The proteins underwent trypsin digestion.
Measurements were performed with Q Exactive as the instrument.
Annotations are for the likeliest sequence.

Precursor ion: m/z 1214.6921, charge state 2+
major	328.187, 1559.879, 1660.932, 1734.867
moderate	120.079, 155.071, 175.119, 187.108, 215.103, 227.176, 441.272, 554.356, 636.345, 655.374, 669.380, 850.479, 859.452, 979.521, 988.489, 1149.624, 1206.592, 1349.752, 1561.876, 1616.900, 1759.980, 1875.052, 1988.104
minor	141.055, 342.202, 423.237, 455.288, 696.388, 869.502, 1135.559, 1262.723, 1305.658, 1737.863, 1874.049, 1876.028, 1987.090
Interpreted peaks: 175.119: y(1), 423.237: y(3), 636.345: y(6), 850.479: y(8), 979.521: y(9), 1149.624: y(11), 1262.723: y(12), 1349.752: y(13), 1559.879: y(15), 1660.932: y(16), 1759.980: y(17), 1875.052: y(18), 1988.104: y(19), 215.103: b(2), 328.187: b(3), 441.272: b(4), 554.356: b(5), 669.380: b(6), 869.502: b(8), 187.108: a(2), 227.176: int. LL, 342.202: int. LLD, 455.288: int. LLLD, 120.079: imm F
Rank 1: DVLLLDVTPLSLGIETLGGVFTR
Confidence: 99%
Monoisotopic mass: 2427.3625 Da
Precursor error: +3.0 ppm
Intensity explained: 72%
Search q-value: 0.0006
Measured neutral mass: 2427.370 Da
Order not shown by the fragments: D1-V2, P9-L10, G13-I14, T16-L17, G18-V20, F21-T22